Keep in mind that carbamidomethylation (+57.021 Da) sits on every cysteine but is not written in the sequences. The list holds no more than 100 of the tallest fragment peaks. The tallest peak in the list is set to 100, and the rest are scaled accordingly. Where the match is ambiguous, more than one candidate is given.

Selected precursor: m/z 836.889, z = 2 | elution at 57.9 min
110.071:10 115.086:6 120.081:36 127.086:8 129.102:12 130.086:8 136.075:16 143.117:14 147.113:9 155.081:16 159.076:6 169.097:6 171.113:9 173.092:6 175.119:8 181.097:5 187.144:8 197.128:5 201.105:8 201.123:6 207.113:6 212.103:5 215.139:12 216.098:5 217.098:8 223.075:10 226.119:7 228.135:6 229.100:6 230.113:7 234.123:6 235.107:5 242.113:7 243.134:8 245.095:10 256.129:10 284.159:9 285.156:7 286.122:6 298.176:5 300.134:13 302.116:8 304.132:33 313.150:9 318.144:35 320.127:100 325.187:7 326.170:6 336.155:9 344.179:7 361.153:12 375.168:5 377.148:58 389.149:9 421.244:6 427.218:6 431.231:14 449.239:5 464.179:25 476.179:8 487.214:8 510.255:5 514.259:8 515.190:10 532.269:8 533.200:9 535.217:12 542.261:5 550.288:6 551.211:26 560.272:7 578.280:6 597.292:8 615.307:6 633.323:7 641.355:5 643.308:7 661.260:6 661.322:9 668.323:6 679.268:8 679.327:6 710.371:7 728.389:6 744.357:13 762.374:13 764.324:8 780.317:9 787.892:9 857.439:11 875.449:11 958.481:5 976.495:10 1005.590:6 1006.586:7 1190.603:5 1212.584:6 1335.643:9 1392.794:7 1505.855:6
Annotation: 223.08 y2 +M(+15.99)G; 320.13 y3 +P; 377.15 y4 +G; 464.18 y5 +S; 551.21 y6 +S; 679.27 y7 +Q; 780.32 y8 +T; 235.11 b2 +FS; 336.16 b3 +T; 449.24 b4 +L; 578.28 b5 +E; 679.33 b6 +T; 159.08 y2-CH4SO; 256.13 y3-CH4SO; 302.12 y3-H2O; 313.15 y4-CH4SO; 487.21 y6-CH4SO; 533.20 y6-H2O; 661.26 y7-H2O; 217.10 b2-H2O; 318.14 b3-H2O; 431.23 b4-H2O; 560.27 b5-H2O; 661.32 b6-H2O; 875.45 b8-H2O; 976.50 b9-H2O; 1335.64 b13-H2O; 207.11 a2; 421.24 a4; 550.29 a5; 127.09 internal GP-CO; 155.08 internal GP; 187.14 internal TL-CO; 197.13 internal TL-H2O; 212.10 internal TQ-H2O; 215.14 internal TL; 216.10 internal QS; 230.11 internal TQ; 242.11 internal SGP; 243.13 internal LE; 245.10 internal PM(+15.99); 326.17 internal TLE-H2O; 344.18 internal TLE; 389.15 internal SGPM(+15.99); 120.08 imm F
Top candidate: FSTLETTLTQSSGPM(+15.99)G
Certainty: secure, 98%
Formula: C70H113N17O28S
Backbone bonds with an ion: 12 of 15
Specificity: one end was not made by the enzyme
Order taken from the database: F1-S2, T7-L8, M15-G16

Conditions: Sample details: organism: Brassica napus; material: rapeseed protein isolate; extract: alkaline extraction, acid precipitation, soluble at pH 7.2, ultrafiltration 3 kDa. Enzymatic digestion was performed using trypsin. Which instrument and fragmentation? Orbitrap Exploris 480 and HCD.